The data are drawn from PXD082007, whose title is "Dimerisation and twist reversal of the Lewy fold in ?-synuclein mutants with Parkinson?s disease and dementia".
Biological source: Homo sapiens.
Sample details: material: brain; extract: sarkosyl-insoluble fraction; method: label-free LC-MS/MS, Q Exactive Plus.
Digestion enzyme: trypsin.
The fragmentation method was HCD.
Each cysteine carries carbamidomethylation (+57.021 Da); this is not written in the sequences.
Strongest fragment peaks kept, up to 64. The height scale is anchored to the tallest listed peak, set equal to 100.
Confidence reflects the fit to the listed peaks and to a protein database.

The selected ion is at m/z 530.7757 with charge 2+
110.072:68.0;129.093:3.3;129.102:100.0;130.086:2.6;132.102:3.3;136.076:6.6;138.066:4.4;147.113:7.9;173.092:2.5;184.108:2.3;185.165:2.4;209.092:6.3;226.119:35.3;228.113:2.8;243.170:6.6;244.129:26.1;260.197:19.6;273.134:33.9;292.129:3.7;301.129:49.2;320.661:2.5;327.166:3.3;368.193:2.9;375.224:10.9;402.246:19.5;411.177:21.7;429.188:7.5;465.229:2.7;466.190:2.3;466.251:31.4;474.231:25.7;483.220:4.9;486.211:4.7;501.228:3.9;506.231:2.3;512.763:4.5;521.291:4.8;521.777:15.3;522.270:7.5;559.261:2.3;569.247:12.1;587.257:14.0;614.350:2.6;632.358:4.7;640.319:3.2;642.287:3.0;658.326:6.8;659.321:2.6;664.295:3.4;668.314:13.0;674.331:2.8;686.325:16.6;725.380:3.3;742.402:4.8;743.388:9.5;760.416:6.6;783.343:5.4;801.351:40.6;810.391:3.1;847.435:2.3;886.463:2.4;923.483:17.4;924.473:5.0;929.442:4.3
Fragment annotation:
- immonium H, 110.072
- y1, 132.102
- immonium Y, 136.076
- y2-NH3, 243.170
- internal DK, 244.129
- y2, 260.197
- a2, 273.134
- internal YQ, 292.129
- b2, 301.129
- y3, 375.224
- b3-H2O, 411.177
- b3, 429.188
- b8++, 465.229
- b4, 486.211
- a5, 559.261
- b5-H2O, 569.247
- b5, 587.257
- y6-H2O, 614.350
- y6, 632.358
- a6, 658.326
- b6-H2O, 668.314
- b6, 686.325
- y7-H2O, 742.402
- y7-NH3, 743.388
- y7, 760.416
- b7-H2O, 783.343
- b7, 801.351
- y8, 923.483
- b8, 929.442
Peptide: HYQGTVDKL (confidence 99%)
Modified residues: none | Molecular formula: C47H73N13O15 | Error: +1.8 ppm | Matched intensity: 56% | Cleavages seen: 8 of 8 | Taxon: Homo sapiens | Precursor neutral mass: 1059.537 Da | Peptide ends: one end was not made by the enzyme | Residues whose order the peaks leave open: none